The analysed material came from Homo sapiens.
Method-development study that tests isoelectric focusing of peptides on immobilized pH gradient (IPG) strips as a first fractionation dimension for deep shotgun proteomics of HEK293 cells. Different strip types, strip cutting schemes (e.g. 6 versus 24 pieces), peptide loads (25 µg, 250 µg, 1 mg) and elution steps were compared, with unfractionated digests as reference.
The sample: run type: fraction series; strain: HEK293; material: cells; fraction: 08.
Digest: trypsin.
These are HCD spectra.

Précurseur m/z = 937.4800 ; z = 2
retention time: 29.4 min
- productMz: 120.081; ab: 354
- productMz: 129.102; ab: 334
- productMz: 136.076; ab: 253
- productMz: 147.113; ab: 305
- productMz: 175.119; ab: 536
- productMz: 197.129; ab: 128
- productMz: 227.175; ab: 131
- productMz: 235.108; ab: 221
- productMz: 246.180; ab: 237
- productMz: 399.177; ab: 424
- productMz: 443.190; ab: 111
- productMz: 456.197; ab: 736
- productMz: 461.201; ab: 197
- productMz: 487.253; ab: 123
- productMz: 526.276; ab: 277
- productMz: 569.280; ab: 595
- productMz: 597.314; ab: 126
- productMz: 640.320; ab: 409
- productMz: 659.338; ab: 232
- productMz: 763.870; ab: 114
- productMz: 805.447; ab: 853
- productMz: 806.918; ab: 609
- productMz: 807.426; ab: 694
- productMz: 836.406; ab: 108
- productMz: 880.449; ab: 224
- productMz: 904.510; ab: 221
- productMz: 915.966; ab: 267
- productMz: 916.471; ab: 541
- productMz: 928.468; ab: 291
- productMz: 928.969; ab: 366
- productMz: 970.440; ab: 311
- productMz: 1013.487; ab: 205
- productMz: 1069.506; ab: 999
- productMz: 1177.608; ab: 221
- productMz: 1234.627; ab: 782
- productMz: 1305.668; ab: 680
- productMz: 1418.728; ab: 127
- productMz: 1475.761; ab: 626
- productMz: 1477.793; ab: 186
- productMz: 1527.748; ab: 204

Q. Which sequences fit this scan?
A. [Carbamyl]-AFHGLAGGTDVPFSEVVK
Est. probability: 99%

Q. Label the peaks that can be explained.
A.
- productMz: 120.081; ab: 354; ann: immonium F
- productMz: 129.102; ab: 334; ann: y1-H2O
- productMz: 136.076; ab: 253; ann: ?
- productMz: 147.113; ab: 305; ann: y1
- productMz: 175.119; ab: 536; ann: ?
- productMz: 197.129; ab: 128; ann: int. VP
- productMz: 227.175; ab: 131; ann: ?
- productMz: 235.108; ab: 221; ann: int. FS
- productMz: 246.180; ab: 237; ann: y2
- productMz: 399.177; ab: 424; ann: b3
- productMz: 443.190; ab: 111; ann: ?
- productMz: 456.197; ab: 736; ann: b4
- productMz: 461.201; ab: 197; ann: int. PFSE
- productMz: 487.253; ab: 123; ann: ?
- productMz: 526.276; ab: 277; ann: ?
- productMz: 569.280; ab: 595; ann: b5
- productMz: 597.314; ab: 126; ann: ?
- productMz: 640.320; ab: 409; ann: b6
- productMz: 659.338; ab: 232; ann: int. PFSEVV
- productMz: 763.870; ab: 114; ann: ?
- productMz: 805.447; ab: 853; ann: y7
- productMz: 806.918; ab: 609; ann: y16^2
- productMz: 807.426; ab: 694; ann: y16^2 isotope
- productMz: 836.406; ab: 108; ann: ?
- productMz: 880.449; ab: 224; ann: y17^2
- productMz: 904.510; ab: 221; ann: y8
- productMz: 915.966; ab: 267; ann: ?
- productMz: 916.471; ab: 541; ann: ?
- productMz: 928.468; ab: 291; ann: parent-H2O^2
- productMz: 928.969; ab: 366; ann: parent-NH3^2
- productMz: 970.440; ab: 311; ann: b10
- productMz: 1013.487; ab: 205; ann: ?
- productMz: 1069.506; ab: 999; ann: b11
- productMz: 1177.608; ab: 221; ann: y11
- productMz: 1234.627; ab: 782; ann: y12
- productMz: 1305.668; ab: 680; ann: y13
- productMz: 1418.728; ab: 127; ann: ?
- productMz: 1475.761; ab: 626; ann: y15
- productMz: 1477.793; ab: 186; ann: ?
- productMz: 1527.748; ab: 204; ann: ?

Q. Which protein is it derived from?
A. Xylulose kinase (XYLB, O75191), residues 477 to 494.

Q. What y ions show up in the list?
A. y1, y2, y7, y8, y11, y12, y13, y15, y16 and y17.